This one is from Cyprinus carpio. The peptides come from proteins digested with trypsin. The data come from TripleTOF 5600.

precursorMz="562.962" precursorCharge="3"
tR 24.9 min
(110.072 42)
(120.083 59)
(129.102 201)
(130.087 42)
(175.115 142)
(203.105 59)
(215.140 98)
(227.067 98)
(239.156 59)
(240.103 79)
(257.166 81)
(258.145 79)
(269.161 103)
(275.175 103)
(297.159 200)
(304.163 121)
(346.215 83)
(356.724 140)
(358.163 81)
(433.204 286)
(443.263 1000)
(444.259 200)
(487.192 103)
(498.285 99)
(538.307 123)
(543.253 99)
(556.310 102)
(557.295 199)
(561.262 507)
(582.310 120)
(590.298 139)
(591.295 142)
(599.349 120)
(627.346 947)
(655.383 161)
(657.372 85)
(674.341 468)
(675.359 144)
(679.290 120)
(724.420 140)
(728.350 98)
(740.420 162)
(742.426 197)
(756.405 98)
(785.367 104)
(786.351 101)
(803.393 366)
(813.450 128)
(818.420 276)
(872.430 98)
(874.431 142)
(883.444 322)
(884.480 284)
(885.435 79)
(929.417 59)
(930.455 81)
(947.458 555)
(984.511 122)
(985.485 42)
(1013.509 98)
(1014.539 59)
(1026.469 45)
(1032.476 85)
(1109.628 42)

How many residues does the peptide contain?
Length: 15 residues.

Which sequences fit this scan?
KLQGEVSAAELQEER, 0.99

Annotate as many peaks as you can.
y2: 304.163
y3: 433.204
y4: 561.262
y5: 674.341
y6: 803.393
y7: 874.431
y9: 1032.476
b5: 556.310
b6: 655.383
b8: 813.450
b9: 884.480
b10: 1013.509
y4-H2O: 543.253
y6-H2O: 785.367
y6-NH3: 786.351
b5-H2O: 538.307
p-NH3+++: 557.295
int. VSA: 258.145

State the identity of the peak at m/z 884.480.
The peak at m/z 884.480 is b9: the first 9 residues (KLQGEVSAA), charge 1+.

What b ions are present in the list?
b5, b6, b8, b9 and b10.